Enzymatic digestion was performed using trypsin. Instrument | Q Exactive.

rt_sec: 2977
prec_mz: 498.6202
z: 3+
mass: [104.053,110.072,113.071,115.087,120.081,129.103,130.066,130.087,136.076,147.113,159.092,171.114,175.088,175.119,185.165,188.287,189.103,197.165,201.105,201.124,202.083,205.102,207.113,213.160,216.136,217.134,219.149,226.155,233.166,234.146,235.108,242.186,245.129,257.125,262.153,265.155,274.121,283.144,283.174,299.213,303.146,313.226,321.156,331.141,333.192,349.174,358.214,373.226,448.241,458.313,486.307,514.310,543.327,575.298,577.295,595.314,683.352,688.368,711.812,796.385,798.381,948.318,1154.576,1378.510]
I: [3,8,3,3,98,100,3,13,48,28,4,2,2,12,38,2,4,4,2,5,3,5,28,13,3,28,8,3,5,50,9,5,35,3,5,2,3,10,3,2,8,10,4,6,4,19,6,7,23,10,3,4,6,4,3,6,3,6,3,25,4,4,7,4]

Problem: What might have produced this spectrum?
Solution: {"VLKPFIGGSFVDSK": 0.99}

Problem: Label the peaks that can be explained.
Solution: {"147.113": "y1+", "234.146": "y2+", "349.174": "y3+", "175.088": "y3++", "448.241": "y4+", "595.314": "y5+", "796.385": "y8+", "577.295": "y11++", "213.160": "b2+", "129.103": "y1-H2O+", "130.087": "y1-NH3+", "216.136": "y2-H2O+", "185.165": "a2+", "171.114": "internal IG", "202.083": "internal GGS", "207.113": "internal SF-CO", "217.134": "internal PF-CO", "226.155": "internal KP", "235.108": "internal SF", "242.186": "internal LK", "245.129": "internal PF", "358.214": "internal PFI", "373.226": "internal KPF", "486.307": "internal LKPF", "120.081": "imm(F)"}

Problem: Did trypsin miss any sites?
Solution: No.

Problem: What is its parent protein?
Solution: CoA-acylating methylmalonate-semialdehyde dehydrogenase (iolA, A0A0B7GY41, Treponema phagedenis), residues 6 to 19.

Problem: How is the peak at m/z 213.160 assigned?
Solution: What appears at m/z 213.160 is b2+, namely the first 2 residues (VL), charge 1+.